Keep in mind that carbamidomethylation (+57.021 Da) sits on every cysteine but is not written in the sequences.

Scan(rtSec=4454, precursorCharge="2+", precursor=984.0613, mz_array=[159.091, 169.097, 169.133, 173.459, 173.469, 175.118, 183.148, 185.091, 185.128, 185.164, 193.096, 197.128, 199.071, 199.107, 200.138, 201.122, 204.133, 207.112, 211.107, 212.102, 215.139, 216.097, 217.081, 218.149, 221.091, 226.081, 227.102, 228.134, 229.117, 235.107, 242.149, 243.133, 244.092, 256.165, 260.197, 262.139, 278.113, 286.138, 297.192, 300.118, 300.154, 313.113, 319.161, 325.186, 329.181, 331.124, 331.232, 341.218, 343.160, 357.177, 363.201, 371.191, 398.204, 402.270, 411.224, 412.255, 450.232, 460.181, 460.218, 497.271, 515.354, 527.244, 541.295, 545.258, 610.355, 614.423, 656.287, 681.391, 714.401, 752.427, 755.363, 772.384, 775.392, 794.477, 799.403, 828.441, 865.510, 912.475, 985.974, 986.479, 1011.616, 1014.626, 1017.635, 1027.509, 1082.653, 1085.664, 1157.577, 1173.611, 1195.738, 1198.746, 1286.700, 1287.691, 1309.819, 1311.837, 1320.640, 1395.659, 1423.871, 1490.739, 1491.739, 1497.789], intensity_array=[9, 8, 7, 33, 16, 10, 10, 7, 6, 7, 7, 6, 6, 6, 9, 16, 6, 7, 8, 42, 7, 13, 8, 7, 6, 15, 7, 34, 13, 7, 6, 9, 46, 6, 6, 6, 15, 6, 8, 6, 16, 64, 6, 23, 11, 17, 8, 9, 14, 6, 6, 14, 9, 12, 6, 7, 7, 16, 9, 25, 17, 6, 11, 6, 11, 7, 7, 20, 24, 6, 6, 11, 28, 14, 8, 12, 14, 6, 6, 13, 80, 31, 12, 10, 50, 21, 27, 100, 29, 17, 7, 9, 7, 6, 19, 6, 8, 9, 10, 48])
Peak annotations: a2 = 200.138; y2-NH3 = 201.122; b2-NH3 = 211.107; y2 = 218.149; b2 = 228.134; int(ALA) = 256.165; int(TNL) = 329.181; y3 = 331.232; int(NLL) = 341.218; b3 = 343.160; int(PATGA) = 398.204; y4 = 402.270; int(NLLA) = 412.255; int(PATGAV) = 497.271; y5 = 515.354; b5-H2O = 527.244; b5 = 545.258; y6 = 614.423; b7-NH3 = 755.363; b7 = 772.384; y11 = 1011.616; y12 = 1082.653; y13 = 1195.738
Plausible peptides:
1. VQDTTNLLAPATGAVIALAK (0.99)
PTMs: none | Calculated mass: 1966.1099 Da | Precursor error: -0.9 ppm | Share of listed intensity explained: 26% | Precursor neutral mass: 1966.108 Da | Order taken from the database: V1-Q2, N6-L7, P10-A14, A19-K20

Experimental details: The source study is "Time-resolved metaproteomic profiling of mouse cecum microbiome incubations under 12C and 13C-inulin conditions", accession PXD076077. Protein cleavage by trypsin. Fragment spectra were generated by HCD and measured on Orbitrap Fusion.